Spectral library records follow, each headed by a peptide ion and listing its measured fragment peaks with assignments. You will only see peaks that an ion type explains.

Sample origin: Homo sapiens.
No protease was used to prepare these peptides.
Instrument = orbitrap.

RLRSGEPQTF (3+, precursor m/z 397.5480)
```
84.044/16 [imm. E-18],
102.056/11 [imm. E],
120.081/54 [imm. F],
166.087/45 [y_1],
226.118/5 [PQ internal],
249.123/2 [y_2-18],
267.134/13 [y_2],
285.679/2 [b_5^2],
454.240/4 [b_8-17^2],
671.397/16 [a_6],
681.381/11 [b_6-18],
682.364/10 [b_6-17],
699.387/84 [b_6],
796.445/26 [b_7],
896.508/64 [a_8],
924.504/100 [b_8],
997.555/48 [a_9],
1007.538/22 [b_9-18],
1025.547/13 [b_9]
```
Posterior probability: 0.99

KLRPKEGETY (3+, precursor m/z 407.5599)
```
102.054/11 [imm. E],
136.076/100 [imm. Y],
159.077/4 [EG-28 internal],
182.082/89 [y_1],
187.072/7 [EG internal],
283.130/12 [y_2],
381.260/8 [b_3-17],
396.740/5 [b_7-17^2],
398.289/8 [b_3],
401.887/3 [precursor-17^3],
405.253/6 [b_7^2],
460.767/3 [b_8-18^2],
461.261/16 [b_8-17^2],
495.341/3 [b_4],
511.295/14 [b_9-18^2],
537.784/4 [y_9-18^2],
642.309/6 [PKEGET internal],
938.544/32 [b_8],
1011.596/19 [a_9],
1022.566/32 [b_9-17],
1039.587/45 [b_9],
1092.567/11 [y_9]
```
Posterior probability: 0.99

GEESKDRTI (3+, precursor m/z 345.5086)
```
74.061/15 [imm. T],
84.046/15 [imm. E-18],
84.081/100 [imm. K-17],
86.097/64 [imm. L/I],
102.056/8 [imm. E],
132.102/17 [y_1],
159.077/11 [a_2],
187.072/5 [b_2],
233.152/2 [y_2],
316.692/2 [y_5^2],
360.207/6 [y_6^2],
480.244/5 [y_8-18^2],
504.278/10 [y_4],
830.439/31 [y_7-18]
```
Posterior probability: 0.99